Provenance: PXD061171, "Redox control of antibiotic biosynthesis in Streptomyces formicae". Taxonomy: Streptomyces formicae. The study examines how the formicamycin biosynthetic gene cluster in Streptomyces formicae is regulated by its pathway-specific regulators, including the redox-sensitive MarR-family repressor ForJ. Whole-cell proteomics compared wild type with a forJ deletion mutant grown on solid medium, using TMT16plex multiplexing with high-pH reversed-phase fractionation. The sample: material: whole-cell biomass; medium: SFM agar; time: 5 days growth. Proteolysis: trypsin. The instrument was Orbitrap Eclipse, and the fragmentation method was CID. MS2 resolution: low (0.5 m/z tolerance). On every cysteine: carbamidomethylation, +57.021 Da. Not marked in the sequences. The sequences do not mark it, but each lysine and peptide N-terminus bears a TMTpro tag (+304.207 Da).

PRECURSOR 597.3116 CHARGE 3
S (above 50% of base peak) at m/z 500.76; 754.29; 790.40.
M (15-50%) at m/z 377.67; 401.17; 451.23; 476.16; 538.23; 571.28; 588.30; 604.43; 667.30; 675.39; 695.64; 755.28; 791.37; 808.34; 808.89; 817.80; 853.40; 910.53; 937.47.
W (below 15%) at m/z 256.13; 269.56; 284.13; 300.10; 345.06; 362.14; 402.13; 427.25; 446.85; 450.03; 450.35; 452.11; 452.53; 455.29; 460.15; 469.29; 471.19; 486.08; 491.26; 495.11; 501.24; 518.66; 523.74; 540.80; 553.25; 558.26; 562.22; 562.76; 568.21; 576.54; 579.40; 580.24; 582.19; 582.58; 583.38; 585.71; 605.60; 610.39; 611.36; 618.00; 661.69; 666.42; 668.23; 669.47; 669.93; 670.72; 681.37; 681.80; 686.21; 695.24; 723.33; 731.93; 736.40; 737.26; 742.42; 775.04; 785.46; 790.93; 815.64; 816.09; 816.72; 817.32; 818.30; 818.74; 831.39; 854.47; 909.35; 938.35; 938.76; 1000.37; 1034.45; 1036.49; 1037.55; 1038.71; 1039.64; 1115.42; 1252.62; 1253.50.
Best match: WLADFVSEHPER (very high, 99%)
Molecular formula: C76[13C]7H121N19[15N]2O23
Precursor error: +0.6 ppm
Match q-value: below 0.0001
Species: Streptomyces formicae
Order not shown by the fragments: P10-E11
Explained peaks: y6^2+ 377.67 | y3 401.17 | y3 iso1 402.13 | y7^2+ 427.25 | b1 491.26 | y8^2+ 500.76 | b6^2+ 518.66 | y4 538.23 | y9^2+ 558.26 | b7^2+ 562.22 | b2 604.43 | b2 iso1 605.60 | y5 667.30 | y5 iso1 668.23 | b3 675.39 | b9^2+ 695.64 | y6 754.29 | y6 iso1 755.28 | b4 790.40 | b11^2+ 808.89 | y7 853.40 | y7 iso1 854.47 | b5 937.47 | b5 iso1 938.35 | y8 1000.37 | b6 1036.49 | b6 iso1 1037.55 | y9 1115.42 | b8 1252.62 | b8 iso1 1253.50